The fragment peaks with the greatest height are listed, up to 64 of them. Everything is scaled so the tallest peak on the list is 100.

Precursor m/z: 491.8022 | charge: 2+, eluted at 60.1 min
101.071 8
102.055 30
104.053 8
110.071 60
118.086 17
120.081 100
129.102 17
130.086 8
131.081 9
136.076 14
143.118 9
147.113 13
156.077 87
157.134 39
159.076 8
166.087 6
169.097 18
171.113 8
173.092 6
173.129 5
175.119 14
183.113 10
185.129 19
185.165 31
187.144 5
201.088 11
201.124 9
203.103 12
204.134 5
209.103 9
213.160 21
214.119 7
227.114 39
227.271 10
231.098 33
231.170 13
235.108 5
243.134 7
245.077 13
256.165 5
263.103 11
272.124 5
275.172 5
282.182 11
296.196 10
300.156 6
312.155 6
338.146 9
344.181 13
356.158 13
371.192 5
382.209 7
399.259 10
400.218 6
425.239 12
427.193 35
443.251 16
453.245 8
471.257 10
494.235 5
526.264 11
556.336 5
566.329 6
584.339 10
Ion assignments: 118.086 is y_1, 157.134 is a_2, 185.129 is b_2, 213.160 is y_2-H2O, 231.170 is y_2, 256.165 is b_3, 399.259 is y_4, 453.245 is b_6-H2O, 471.257 is b_6, 566.329 is b_7-H2O, 584.339 is b_7
Top candidate: AIASAGLPALV [85%]
Modifications: none
Molecular formula: C45H79N11O13
Mass error: +4.0 ppm
Cleavages seen: 6 of 10
Specificity: one end was not made by the enzyme

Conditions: Digestion: trypsin. Ion dissociation was performed by HCD.